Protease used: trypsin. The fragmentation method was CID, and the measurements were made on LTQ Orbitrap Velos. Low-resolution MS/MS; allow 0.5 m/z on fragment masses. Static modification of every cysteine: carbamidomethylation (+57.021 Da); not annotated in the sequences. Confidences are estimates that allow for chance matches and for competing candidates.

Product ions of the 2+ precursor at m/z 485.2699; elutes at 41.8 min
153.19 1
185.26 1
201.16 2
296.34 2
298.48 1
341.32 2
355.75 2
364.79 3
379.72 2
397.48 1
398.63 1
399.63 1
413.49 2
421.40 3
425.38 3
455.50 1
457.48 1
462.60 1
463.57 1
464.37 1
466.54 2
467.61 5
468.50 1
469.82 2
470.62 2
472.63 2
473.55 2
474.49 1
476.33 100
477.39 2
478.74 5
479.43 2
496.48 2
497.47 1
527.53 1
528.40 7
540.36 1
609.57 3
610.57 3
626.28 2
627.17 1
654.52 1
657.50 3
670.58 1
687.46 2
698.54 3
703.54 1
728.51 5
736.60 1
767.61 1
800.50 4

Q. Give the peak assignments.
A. {"413.49": "y3", "528.40": "y4", "657.50": "y5", "728.51": "y6", "364.79": "y6++", "421.40": "y7++", "425.38": "b4-NH3", "800.50": "b7-NH3", "476.33": "p-H2O++"}

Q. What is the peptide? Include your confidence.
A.
#1 QLAEDFLK(+6.02) (prob. 99%)

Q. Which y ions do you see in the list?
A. y3, y4, y5, y6 and y7.